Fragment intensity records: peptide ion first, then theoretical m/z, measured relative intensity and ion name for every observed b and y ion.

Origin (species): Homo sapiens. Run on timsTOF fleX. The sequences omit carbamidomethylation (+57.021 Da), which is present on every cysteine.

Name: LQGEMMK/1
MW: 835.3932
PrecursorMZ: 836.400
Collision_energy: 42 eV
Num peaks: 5
428.214 849 b4+
538.236 999 y4+
559.254 599 b5+
595.258 887 y5+
723.316 986 y6+

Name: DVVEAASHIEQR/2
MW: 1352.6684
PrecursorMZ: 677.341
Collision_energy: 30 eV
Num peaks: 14
432.220 842 y3+
443.214 988 b4+
545.304 999 y4+
585.288 932 b6+
672.320 674 b7+
682.363 629 y5+
769.395 494 y6+
809.379 258 b8+
840.432 775 y7+
911.469 696 y8+
922.463 258 b9+
1040.512 438 y9+
1051.505 606 b10+
1139.580 337 y10+

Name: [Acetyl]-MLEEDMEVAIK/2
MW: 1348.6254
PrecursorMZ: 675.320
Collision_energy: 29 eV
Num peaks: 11
287.142 367 b2+
331.234 999 y3+
416.185 984 b3+
559.345 881 y5+
791.295 735 b6+
805.412 852 y7+
920.338 132 b7+
934.455 808 y8+
1019.406 823 b8+
1063.498 852 y9+
1176.582 705 y10+

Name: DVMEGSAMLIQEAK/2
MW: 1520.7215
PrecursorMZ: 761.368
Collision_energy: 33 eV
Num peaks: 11
346.143 559 b3+
475.186 551 b4+
475.251 384 y4+
588.335 607 y5+
619.239 695 b6+
701.419 591 y6+
832.460 623 y7+
903.497 503 y8+
1047.550 999 y10+
1176.593 384 y11+
1307.633 352 y12+